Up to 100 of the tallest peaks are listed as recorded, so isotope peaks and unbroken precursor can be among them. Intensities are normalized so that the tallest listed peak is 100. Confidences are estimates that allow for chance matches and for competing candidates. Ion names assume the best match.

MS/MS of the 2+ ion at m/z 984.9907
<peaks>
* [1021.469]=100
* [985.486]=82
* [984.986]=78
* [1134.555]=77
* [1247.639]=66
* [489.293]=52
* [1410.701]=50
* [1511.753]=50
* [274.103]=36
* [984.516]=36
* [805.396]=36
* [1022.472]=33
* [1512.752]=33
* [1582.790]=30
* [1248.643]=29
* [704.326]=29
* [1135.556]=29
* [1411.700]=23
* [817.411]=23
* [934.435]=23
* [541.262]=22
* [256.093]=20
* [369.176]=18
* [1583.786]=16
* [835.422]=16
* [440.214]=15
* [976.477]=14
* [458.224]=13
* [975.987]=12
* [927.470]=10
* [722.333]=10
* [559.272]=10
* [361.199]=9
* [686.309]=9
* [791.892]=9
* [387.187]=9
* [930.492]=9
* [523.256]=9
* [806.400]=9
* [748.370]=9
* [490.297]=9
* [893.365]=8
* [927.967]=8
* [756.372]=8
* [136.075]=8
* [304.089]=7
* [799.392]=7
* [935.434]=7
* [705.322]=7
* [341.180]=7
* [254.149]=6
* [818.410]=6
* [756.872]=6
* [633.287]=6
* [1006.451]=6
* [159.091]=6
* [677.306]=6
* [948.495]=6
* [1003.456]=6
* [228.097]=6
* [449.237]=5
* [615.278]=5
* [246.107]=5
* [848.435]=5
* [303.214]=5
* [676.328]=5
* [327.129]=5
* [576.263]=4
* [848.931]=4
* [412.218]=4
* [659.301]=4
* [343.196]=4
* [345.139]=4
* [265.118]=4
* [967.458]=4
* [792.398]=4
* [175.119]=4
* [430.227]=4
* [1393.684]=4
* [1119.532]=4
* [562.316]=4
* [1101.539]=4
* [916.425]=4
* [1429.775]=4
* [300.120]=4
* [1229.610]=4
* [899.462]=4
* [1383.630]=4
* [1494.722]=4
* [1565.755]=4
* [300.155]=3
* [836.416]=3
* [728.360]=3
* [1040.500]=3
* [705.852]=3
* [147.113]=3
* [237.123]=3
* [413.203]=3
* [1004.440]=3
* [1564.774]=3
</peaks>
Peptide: not identified
Precursor neutral mass: 1967.967 Da

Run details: The sample comes from Maribacter sp. MAR_2009_72. The sample: strain: MAR_2009_72 (DSM 29384); material: cells; medium: HaHa_100V with 0.3 g/L casamino acids; treatment: galactose; dose: 2 g/L; time: harvest at OD600 0.25. Digestion: trypsin. The peptide ions were fragmented by HCD; the mass spectrometer was Q Exactive HF.